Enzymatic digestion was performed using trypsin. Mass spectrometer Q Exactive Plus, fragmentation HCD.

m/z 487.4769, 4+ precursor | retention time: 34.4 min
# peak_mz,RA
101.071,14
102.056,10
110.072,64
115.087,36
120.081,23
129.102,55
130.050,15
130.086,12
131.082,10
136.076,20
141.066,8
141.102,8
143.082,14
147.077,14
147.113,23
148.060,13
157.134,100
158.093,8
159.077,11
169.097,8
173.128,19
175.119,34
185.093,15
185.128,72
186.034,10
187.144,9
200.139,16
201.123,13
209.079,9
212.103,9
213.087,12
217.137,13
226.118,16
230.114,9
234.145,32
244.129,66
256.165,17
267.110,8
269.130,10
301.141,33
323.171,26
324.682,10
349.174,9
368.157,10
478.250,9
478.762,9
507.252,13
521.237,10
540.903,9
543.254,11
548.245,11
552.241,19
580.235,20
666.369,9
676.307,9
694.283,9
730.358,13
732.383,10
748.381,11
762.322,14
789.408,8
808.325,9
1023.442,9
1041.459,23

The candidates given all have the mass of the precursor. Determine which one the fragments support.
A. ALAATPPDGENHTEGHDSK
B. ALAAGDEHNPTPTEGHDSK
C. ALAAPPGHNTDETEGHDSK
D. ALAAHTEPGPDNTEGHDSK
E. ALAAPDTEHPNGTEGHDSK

Candidate E. The b and y ion matches total 7 for A, 7 for B, 8 for C, 7 for D and 10 for E.

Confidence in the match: 99%
Fragment ions:
a2: 157.134
b2: 185.128
imm H: 110.072
y1-H2O: 129.102
y2: 234.145
y1: 147.113
y10: 1041.459
PDTEH internal: 580.235
b3: 256.165
y14++: 762.322
y1-NH3: 130.086
y5: 543.254
imm E: 102.056
y10++: 521.237
TEH internal: 368.157
y10-H2O: 1023.442
y15+++: 540.903
y3: 349.174